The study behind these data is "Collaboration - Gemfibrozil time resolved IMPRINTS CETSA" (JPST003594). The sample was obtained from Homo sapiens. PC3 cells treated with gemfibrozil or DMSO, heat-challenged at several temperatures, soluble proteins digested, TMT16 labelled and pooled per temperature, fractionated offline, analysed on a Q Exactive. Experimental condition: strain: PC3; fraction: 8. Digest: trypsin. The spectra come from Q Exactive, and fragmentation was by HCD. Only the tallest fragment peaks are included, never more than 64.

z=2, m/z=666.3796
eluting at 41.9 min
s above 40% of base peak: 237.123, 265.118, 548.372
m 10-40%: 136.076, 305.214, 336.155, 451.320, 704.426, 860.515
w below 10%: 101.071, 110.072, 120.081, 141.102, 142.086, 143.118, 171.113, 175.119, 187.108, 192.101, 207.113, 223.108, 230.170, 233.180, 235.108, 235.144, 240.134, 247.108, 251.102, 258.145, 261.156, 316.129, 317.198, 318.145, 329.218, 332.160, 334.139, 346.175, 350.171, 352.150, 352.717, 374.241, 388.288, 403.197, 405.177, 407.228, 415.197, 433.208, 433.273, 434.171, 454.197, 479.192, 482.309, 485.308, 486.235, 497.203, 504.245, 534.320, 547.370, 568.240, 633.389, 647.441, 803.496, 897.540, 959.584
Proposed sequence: TYAVSYVPK(tmtpro) [very high]
PTMs: a TMTpro tag on K9 | Chemical formula: C57[13C]7H99N11[15N]2O17 | Theoretical neutral mass: 1330.7457 Da | Explained intensity: 70% | Cleavages seen: 6 of 8 | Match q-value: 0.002 | Organism: Homo sapiens | Precursor neutral mass: 1330.745 Da | Order taken from the database: T1-Y2, S5-Y6
Assignments: 451.320 = y1; 548.372 = y2; 647.441 = y3; 897.540 = y5; 534.320 = y7^2; 265.118 = b2; 336.155 = b3; 247.108 = b2-18; 318.145 = b3-18; 504.245 = b5-18; 237.123 = a2; 143.118 = internal-AV-28; 171.113 = internal-AV; 187.108 = internal-VS; 207.113 = internal-YA-28; 223.108 = internal-SY-28; 235.108 = internal-YA; 240.134 = internal-AVS-18; 251.102 = internal-SY; 258.145 = internal-AVS; 332.160 = internal-VSY-18; 350.171 = internal-VSY; 136.076 = imm Y; 305.214 = whole tag